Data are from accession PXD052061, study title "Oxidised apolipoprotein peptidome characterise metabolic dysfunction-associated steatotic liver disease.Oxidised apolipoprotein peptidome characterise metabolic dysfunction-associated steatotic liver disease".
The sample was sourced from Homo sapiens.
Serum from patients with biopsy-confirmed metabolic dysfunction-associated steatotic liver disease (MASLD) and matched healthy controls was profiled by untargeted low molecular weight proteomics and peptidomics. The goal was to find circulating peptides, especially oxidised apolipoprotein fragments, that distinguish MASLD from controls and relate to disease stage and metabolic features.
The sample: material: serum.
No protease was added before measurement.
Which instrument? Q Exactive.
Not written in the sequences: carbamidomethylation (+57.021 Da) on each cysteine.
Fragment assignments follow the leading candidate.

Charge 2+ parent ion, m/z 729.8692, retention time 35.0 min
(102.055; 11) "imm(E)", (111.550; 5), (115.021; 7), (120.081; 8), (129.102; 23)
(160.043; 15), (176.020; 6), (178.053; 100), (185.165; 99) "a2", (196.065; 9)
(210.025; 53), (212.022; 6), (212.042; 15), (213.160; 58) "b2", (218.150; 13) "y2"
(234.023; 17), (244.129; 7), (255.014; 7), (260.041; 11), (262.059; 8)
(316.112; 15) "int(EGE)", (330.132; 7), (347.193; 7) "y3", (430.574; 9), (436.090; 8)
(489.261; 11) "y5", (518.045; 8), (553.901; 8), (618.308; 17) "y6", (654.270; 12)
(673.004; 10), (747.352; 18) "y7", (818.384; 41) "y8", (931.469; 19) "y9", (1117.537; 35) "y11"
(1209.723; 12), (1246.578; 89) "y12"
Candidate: LVEGEIAEEAAEKA - confident
Mods: none
Elemental formula: C62H103N15O25
Calculated mass: 1457.7250 Da
Mass error: -0.8 ppm
Explained intensity: 54%
Bonds covered: 9 of 13
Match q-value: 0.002
Taxon: Homo sapiens
Measured neutral mass: 1457.724 Da